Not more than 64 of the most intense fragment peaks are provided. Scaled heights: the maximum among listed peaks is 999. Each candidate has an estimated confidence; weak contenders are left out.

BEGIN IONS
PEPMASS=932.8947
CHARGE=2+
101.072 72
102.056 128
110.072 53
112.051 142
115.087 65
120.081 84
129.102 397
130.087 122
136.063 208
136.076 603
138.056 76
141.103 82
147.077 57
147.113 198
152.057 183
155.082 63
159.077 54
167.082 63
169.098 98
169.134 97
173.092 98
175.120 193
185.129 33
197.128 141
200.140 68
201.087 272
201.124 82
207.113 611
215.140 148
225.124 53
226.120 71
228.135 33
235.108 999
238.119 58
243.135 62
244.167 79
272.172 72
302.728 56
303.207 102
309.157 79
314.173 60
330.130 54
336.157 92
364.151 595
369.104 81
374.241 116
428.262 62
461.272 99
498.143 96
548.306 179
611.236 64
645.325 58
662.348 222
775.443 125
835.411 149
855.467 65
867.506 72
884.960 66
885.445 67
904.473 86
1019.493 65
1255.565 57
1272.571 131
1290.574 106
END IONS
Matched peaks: 147.113 = y1 +K; 303.207 = y3 +GV; 374.241 = y4 +A; 461.272 = y5 +S; 548.306 = y6 +S; 662.348 = y7 +N; 904.473 = y9 +EL; 1019.493 = y10 +D; 235.108 = b2 +YA; 364.151 = b3 +E; 129.102 = y1-H2O; 130.087 = y1-NH3; 645.325 = y7-NH3; 1290.574 = y13-H3PO4; 207.113 = a2; 336.157 = a3; 159.077 = internal SA; 173.092 = internal AE-CO; 200.140 = internal LN-CO; 201.087 = internal AE; 215.140 = internal EL-CO; 225.124 = internal EL-H2O; 228.135 = internal LN; 243.135 = internal EL; 314.173 = internal AEL; 102.056 = Imm-E; 136.076 = Imm-Y
Rank 1: YAELS(ph)SDDELNSSAGVK (55%); or YAELSS(ph)DDELNSSAGVK (45%)
Precursor neutral mass: 1863.775 Da

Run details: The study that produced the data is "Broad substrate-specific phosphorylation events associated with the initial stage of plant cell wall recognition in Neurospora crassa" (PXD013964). The material is from Neurospora crassa. Sample details: strain: FGSC 2489; genotype: wild type; medium: Vogel's salts, pre-grown on 2% sucrose; treatment: D-glucose; dose: 2 mM; time: 2 minute; extract: IMAC phosphopeptide enrichment. Measured on Q Exactive.